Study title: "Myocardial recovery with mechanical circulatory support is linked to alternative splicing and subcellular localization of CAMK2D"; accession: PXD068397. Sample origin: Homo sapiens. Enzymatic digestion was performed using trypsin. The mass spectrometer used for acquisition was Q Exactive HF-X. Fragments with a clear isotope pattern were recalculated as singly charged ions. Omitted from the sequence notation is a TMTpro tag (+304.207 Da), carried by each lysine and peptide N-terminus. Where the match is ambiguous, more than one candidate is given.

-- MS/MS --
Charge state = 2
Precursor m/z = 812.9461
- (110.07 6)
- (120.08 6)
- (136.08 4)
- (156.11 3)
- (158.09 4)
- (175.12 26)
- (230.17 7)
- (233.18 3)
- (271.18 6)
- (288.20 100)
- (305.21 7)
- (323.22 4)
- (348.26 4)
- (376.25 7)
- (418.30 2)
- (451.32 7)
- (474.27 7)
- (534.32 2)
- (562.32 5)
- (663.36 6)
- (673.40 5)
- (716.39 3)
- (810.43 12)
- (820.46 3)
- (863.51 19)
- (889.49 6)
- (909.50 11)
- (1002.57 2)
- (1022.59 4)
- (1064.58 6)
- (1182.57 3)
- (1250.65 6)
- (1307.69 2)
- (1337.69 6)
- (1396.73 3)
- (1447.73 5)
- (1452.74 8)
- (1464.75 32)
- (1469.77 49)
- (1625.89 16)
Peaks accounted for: 175.12 y1 +R; 288.20 y2 +I; 474.27 y4 +AD; 716.39 y6 +LE; 376.25 b1 +A; 562.32 b3 +GE; 663.36 b4 +T; 810.43 b5 +F; 909.50 b6 +V; 1022.59 b7 +L; 1337.69 b10 +EAD; 158.09 y1-NH3; 271.18 y2-NH3; 348.26 a1; 534.32 a3; 120.08 F immonium; 305.21 whole tag
Shortlist:
1. AGETFVLEADIR, 99%
Modified residues: only the fixed ones; Elemental formula: C66[13C]7H118N16[15N]2O23; Mass error: -1.0 ppm; Explained intensity: 52%; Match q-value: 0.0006; Order not fixed by the main ion series: G2-E3, A9-D10